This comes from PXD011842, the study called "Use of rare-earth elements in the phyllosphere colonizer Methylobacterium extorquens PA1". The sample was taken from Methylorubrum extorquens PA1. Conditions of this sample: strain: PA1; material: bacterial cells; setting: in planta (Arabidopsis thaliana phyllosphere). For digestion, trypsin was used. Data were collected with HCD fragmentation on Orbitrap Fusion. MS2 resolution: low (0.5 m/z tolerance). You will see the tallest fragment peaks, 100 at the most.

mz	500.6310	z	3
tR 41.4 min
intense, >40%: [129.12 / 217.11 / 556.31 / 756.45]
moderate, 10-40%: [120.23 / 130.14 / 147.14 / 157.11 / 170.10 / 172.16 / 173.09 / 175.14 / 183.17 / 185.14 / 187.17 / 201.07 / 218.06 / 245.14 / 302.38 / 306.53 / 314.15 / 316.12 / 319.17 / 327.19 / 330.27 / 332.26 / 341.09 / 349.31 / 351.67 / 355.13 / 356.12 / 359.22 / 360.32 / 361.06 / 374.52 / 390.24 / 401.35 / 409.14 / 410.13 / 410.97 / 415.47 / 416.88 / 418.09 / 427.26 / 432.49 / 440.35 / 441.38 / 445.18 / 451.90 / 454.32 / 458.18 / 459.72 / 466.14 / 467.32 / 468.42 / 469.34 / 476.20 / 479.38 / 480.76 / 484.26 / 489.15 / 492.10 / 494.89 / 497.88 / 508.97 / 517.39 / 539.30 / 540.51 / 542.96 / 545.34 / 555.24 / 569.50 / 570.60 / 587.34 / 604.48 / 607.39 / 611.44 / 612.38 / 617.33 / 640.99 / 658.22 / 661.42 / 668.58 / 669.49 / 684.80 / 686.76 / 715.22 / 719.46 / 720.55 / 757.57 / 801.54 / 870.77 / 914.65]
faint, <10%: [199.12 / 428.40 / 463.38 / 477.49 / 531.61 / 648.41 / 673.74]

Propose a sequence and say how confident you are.
- RVVIAEIDKDLTK, 99%

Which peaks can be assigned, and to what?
{"a1 or y1-H2O": 129.12, "y1": 147.14, "a3": 327.19, "b3": 355.13, "y6²⁺": 360.32, "y3": 361.06, "y7²⁺": 416.88, "b4": 468.42, "y4": 476.20, "b5": 539.30, "b12-H2O²⁺ or b6": 668.58, "y6": 719.46}

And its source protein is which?
Host cell attachment protein (BK022_07055, A0A1S1P7E1), residues 124 to 136.